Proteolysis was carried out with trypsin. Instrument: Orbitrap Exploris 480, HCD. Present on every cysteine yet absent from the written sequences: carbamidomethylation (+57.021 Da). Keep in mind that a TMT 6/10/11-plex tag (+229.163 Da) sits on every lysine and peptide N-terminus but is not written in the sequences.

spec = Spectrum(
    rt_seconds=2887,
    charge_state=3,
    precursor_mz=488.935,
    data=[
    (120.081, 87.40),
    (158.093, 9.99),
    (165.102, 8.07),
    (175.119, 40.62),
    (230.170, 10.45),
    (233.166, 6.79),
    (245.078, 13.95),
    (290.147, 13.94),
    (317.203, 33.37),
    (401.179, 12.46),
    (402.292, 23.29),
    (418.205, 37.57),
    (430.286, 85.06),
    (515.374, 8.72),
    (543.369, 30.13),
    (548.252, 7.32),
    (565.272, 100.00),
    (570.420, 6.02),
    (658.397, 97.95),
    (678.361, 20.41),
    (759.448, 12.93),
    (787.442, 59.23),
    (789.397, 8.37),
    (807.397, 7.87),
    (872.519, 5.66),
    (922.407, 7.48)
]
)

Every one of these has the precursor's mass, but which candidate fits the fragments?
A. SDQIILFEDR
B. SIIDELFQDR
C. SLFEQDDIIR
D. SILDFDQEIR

Result: B, SIIDELFQDR. For the b and y ions, the match counts are 3 for A, 11 for B, 3 for C and 6 for D.

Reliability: 99%
Matched peaks:
565.272: y4
658.397: b4
120.081: immonium F
430.286: b2
787.442: b5
175.119: y1
418.205: y3
317.203: b1
543.369: b3
402.292: a2
678.361: y5
245.078: int(DE)
290.147: y2
759.448: a5
401.179: y3-NH3
230.170: cleaved tag
158.093: y1-NH3
515.374: a3
789.397: y6-H2O
807.397: y6
548.252: y4-NH3